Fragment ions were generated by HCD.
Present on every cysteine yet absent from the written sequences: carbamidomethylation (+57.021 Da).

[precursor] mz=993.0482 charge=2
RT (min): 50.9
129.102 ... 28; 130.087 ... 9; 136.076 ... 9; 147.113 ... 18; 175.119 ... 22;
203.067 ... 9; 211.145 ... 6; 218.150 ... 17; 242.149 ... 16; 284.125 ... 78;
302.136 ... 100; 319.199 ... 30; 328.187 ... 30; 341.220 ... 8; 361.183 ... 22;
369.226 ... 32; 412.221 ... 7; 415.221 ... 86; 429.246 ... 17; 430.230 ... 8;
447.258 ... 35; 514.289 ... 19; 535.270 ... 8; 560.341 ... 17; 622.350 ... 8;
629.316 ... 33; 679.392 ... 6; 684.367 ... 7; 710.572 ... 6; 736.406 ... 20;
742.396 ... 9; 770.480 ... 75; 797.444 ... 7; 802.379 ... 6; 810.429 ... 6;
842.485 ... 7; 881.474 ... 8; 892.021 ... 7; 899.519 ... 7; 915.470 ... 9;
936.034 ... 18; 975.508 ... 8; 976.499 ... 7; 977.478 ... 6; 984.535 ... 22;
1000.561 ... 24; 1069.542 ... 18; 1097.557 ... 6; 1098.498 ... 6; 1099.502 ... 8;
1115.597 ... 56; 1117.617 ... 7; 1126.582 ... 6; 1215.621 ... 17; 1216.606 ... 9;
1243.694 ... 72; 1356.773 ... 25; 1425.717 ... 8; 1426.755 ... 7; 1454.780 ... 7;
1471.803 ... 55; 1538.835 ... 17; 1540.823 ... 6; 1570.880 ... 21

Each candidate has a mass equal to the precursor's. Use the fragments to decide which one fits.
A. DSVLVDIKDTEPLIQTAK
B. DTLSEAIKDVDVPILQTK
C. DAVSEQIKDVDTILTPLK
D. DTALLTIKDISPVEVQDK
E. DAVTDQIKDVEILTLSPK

Candidate A.

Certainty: 0.99
Peak identities: y1 = 147.113; y2 = 218.150; y3 = 319.199; y4 = 447.258; y5 = 560.341; y7 = 770.480; y8 = 899.519; y9 = 1000.561; y10 = 1115.597; y11 = 1243.694; y11++ = 622.350; y12 = 1356.773; y13 = 1471.803; y13++ = 736.406; y14 = 1570.880; y15++ = 842.485; y16++ = 892.021; b2 = 203.067; b3 = 302.136; b4 = 415.221; b5 = 514.289; b6 = 629.316; b7 = 742.396; b11 = 1215.621; b14 = 1538.835; y1-H2O = 129.102; y1-NH3 = 130.087; y4-H2O = 429.246; y4-NH3 = 430.230; y13-NH3 = 1454.780; b3-H2O = 284.125; b10-NH3 = 1069.542; precursor-NH3++ = 984.535; PL internal = 211.145; IQ internal = 242.149; LVD internal = 328.187